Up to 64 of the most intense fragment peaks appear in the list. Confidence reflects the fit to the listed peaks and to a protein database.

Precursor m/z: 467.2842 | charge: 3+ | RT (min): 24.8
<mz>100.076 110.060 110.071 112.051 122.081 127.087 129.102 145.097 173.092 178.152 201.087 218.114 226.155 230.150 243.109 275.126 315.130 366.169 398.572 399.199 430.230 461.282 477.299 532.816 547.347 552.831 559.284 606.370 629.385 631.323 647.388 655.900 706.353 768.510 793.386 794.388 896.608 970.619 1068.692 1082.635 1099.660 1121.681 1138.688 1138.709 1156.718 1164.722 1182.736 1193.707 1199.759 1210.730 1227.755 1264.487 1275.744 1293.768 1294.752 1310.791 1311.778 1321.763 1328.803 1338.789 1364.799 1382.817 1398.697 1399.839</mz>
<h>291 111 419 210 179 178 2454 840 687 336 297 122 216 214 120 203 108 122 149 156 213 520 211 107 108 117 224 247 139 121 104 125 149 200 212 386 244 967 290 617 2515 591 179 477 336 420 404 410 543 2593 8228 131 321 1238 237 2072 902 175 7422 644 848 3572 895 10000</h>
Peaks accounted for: p = 1399.839 | y10 = 1227.755 | y11 = 1328.803 | y10-NH3 = 1210.730 | y9 = 1099.660 | b11 = 1310.791 | b11-NH3 = 1293.768 | y8 = 970.619 | y11-NH3 = 1311.778 | a2 = 145.097 | b2 = 173.092 | y9-NH3 = 1082.635 | p-H2O^3+ = 461.282 | b10-H2O = 1164.722 | b10 = 1182.736 | y2-NH3 = 201.087 | b9 = 1068.692 | internal-TK = 230.150 | b4 = 430.230 | y8-NH3^2+ = 477.299 | b11^2+ = 655.900 | y2 = 218.114 | internal-NQ = 243.109 | y3-NH3 = 315.130 | b11-NH3^2+ = 647.388
Top candidate: ATKELRKLKNQA
How sure: very strong, 99%
Other candidates: none
Mods: none; Elemental formula: C60H110N20O18; Backbone bonds with an ion: 7 of 11; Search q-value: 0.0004; Source protein: Importin subunit beta-1 (KPNB1, Q14974); Position in protein: 865-876; Protein's organism: Homo sapiens; Measured neutral mass: 1398.831 Da; Residues whose order the peaks leave open: L5-K9

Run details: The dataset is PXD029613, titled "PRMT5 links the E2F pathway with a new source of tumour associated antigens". The origin of the sample is Homo sapiens. Sample conditions: strain: HCT116; material: colon cancer cells. The peptides went into the measurement without being digested by a protease. Mass spectrometer: Orbitrap Fusion Lumos.